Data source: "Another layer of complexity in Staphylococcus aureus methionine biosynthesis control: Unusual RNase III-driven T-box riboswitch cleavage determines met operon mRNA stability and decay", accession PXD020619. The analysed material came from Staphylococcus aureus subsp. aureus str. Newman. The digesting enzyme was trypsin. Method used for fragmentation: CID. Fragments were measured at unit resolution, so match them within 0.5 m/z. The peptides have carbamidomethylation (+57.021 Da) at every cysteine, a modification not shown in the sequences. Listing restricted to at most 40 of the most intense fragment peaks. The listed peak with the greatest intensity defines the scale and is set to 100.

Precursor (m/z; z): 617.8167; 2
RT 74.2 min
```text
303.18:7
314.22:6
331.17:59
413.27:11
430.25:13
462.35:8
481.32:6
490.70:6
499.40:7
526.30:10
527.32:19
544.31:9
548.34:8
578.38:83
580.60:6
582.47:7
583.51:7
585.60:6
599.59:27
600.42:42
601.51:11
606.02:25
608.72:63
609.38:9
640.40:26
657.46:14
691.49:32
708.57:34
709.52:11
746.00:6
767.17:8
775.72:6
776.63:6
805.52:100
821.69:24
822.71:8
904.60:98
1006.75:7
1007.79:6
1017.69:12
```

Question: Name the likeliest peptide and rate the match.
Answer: CGIVNLPYGGGK - almost certain, 99%

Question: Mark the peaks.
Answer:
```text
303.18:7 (a3)
314.22:6 (b3-NH3)
331.17:59 (b3)
413.27:11 (b4-NH3)
430.25:13 (b4)
462.35:8 (?)
481.32:6 (y5)
490.70:6 (?)
499.40:7 (?)
526.30:10 (b5-H2O)
527.32:19 (b5-NH3)
544.31:9 (b5)
548.34:8 (?)
578.38:83 (y6)
580.60:6 (?)
582.47:7 (?)
583.51:7 (?)
585.60:6 (?)
599.59:27 (?)
600.42:42 (?)
601.51:11 (?)
606.02:25 (?)
608.72:63 (precursor-H2O²⁺)
609.38:9 (?)
640.40:26 (b6-NH3)
657.46:14 (b6)
691.49:32 (y7)
708.57:34 (?)
709.52:11 (?)
746.00:6 (?)
767.17:8 (?)
775.72:6 (?)
776.63:6 (?)
805.52:100 (y8)
821.69:24 (?)
822.71:8 (?)
904.60:98 (y9)
1006.75:7 (?)
1007.79:6 (?)
1017.69:12 (y10)
```

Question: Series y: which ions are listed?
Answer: y5, y6, y7, y8, y9 and y10.

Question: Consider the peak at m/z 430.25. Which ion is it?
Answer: Ion: b4. m/z: 430.25. Corresponds to the first 4 residues (CGIV), charge 1+.

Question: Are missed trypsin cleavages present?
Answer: It has none.

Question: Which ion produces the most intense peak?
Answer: It is y8 at m/z 805.52: the last 8 residues (NLPYGGGK), charge 1+.